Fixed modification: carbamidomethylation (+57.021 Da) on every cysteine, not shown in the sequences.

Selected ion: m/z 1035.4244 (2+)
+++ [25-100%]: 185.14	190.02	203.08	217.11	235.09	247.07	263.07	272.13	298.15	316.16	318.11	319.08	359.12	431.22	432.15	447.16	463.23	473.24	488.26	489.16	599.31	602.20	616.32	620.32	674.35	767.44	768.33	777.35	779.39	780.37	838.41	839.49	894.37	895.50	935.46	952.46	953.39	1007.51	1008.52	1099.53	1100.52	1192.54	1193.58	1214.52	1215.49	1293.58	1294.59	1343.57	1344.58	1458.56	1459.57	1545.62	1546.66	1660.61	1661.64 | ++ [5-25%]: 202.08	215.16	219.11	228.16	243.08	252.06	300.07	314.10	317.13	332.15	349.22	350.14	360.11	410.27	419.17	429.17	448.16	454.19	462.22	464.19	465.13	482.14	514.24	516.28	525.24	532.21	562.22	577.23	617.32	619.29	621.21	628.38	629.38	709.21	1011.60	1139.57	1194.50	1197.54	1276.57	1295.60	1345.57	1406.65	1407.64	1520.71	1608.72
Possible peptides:
1. FDFDSDEDFNAFFNSSR(+10.01) - very strong
PTMs: a heavy SILAC label on R17
Formula: C86[13C]6H118N18[15N]4O33
Error: +1.4 ppm
Backbone bonds with an ion: 15 of 16
Protein match: Exportin-5 (XPO5, Q9HAV4)
Position in protein: 424-440
Protein's organism: Homo sapiens
Order taken from the database: F1-D2
Matched peaks:
185.14 → y1
235.09 → a2
263.07 → b2
272.13 → y2
359.12 → y3
410.27 → b3
473.24 → y4
525.24 → b4
602.20 → y5-H2O
620.32 → y5
621.21 → y5 isotope
709.21 → b6-H2O
767.44 → y6
768.33 → y6 isotope
838.41 → y7
839.49 → y7 isotope
935.46 → y8-NH3
952.46 → y8
953.39 → y8 isotope
1099.53 → y9
1100.52 → y9 isotope
1197.54 → y10-NH3
1214.52 → y10
1215.49 → y10 isotope
1343.57 → y11
1344.58 → y11 isotope
1458.56 → y12
1459.57 → y12 isotope
1545.62 → y13
1546.66 → y13 isotope
1660.61 → y14
1661.64 → y14 isotope

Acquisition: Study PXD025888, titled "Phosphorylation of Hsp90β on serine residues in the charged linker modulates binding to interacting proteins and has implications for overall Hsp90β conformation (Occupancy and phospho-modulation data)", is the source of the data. organism=Homo sapiens. Measurements were performed with Orbitrap Fusion as the instrument. Low-resolution MS/MS; allow 0.5 m/z on fragment masses.